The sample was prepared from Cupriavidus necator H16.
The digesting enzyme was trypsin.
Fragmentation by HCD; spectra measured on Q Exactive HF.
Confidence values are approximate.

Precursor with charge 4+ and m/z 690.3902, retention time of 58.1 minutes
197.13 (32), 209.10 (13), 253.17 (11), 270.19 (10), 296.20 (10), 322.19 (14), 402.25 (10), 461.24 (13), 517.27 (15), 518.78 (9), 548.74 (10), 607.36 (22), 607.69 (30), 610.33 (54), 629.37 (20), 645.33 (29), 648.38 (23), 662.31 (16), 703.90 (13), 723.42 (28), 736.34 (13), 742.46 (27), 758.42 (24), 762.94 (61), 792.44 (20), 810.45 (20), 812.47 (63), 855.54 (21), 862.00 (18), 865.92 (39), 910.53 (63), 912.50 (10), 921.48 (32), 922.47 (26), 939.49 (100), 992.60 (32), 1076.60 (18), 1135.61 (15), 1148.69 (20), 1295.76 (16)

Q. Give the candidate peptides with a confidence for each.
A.
* LRPNEISEPVVTQFGVHLIQVLNR (99%)

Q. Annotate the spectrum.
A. internal-PV (197.13), b2-NH3 (253.17), b2 (270.19), internal-PVV (296.20), y3 (402.25), b8-H2O++ (461.24), b9++ (518.78), y16+++ (607.36), y16+++ M+1 (607.69), b5 (610.33), y5 (629.37), y11++ (648.38), y12-NH3++ (703.90), b6 (723.42), y6 (742.46), y13++ (762.94), b7-H2O (792.44), b7 (810.45), y14++ (812.47), y7 (855.54), y15++ (862.00), y16++ (910.53), b8-H2O (921.48), b8-NH3 (922.47), b8 (939.49), y8 (992.60), b10 (1135.61), y10 (1148.69), y11 (1295.76)